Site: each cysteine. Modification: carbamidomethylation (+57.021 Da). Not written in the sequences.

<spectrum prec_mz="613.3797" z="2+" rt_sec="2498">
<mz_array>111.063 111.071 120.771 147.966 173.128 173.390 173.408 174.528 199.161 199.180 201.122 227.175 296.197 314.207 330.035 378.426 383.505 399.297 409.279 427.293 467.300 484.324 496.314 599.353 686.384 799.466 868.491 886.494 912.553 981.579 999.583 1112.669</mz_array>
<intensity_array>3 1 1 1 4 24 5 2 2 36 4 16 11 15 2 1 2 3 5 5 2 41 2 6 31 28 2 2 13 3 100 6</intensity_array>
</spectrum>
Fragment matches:
mz,ion
484.324,y4+
599.353,y5+ +D
686.384,y6+ +S
799.466,y7+ +L
912.553,y8+ +L
999.583,y9+ +S
1112.669,y10+ +I
227.175,b2+ +II
314.207,b3+ +S
427.293,b4+ +L
467.300,y4-NH3+
981.579,y9-H2O+
296.197,b3-H2O+
409.279,b4-H2O+
199.180,a2+
399.297,a4+
173.128,internal IS-CO
201.122,internal IS
Best hit: IISLLSDPVRL [99%]
Modifications: none
Chemical formula: C56H100N14O16
Theoretical neutral mass: 1224.7442 Da
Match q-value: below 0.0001
Protein: Dihydrolipoamide acetyltransferase component of pyruvate dehydrogenase complex (pdhC2, A0A0D8FX82)
Position in protein: 409-419
Taxon: Ferrimicrobium acidiphilum
Measured neutral mass: 1224.745 Da
Cleavage: one end was not made by the enzyme

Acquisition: The sample was obtained from Ferrimicrobium acidiphilum DSM 19497. The sample: run type: fraction series; strain: DSM 19497; material: cells; fraction: basic reverse phase fraction 05. Cleaved with trypsin. Spectra were recorded on Orbitrap Fusion using HCD fragmentation.